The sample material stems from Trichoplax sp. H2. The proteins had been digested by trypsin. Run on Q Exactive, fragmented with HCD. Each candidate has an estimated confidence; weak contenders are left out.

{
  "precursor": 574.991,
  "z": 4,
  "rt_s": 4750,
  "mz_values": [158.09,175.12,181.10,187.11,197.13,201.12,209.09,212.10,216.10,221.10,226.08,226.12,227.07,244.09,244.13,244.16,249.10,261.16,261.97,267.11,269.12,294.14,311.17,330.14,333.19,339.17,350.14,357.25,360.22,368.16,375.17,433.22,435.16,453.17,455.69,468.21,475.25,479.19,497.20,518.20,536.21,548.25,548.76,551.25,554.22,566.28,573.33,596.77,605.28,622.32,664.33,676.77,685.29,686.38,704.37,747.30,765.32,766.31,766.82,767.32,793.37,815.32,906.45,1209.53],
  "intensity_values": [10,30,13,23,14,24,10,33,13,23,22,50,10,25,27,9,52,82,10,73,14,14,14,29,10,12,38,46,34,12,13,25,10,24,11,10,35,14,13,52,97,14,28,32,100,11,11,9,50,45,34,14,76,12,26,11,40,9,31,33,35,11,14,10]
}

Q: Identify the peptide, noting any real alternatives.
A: EHTEGPNYC(+57.02)NDDDKFDVNK (99%)

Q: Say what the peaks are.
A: [(212.10, "internal PN"), (244.13, "y2-NH3"), (249.10, "b2-H2O"), (261.16, "y2"), (267.11, "b2"), (269.12, "internal GPN"), (350.14, "b3-H2O"), (360.22, "y3"), (368.16, "b3"), (375.17, "internal PNY"), (433.22, "y7++"), (455.69, "b8-H2O++"), (475.25, "y4"), (479.19, "b4-H2O"), (497.20, "b4"), (536.21, "b5-H2O"), (548.25, "y9++"), (554.22, "b5"), (605.28, "y10++"), (622.32, "y5"), (676.77, "y11-NH3++"), (685.29, "y11++"), (747.30, "b7-H2O"), (765.32, "b7"), (766.82, "y12++"), (767.32, "y12++ isotope"), (815.32, "y13-NH3++"), (1209.53, "y10")]

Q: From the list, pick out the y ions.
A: y2, y3, y4, y5, y7, y9, y10, y11 and y12.

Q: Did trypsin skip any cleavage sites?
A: Missed after K14; count 1.

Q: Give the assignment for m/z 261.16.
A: The m/z 261.16 peak is y2, meaning the last 2 residues (NK), charge 1+.

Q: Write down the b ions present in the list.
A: b2, b3, b4, b5 and b7.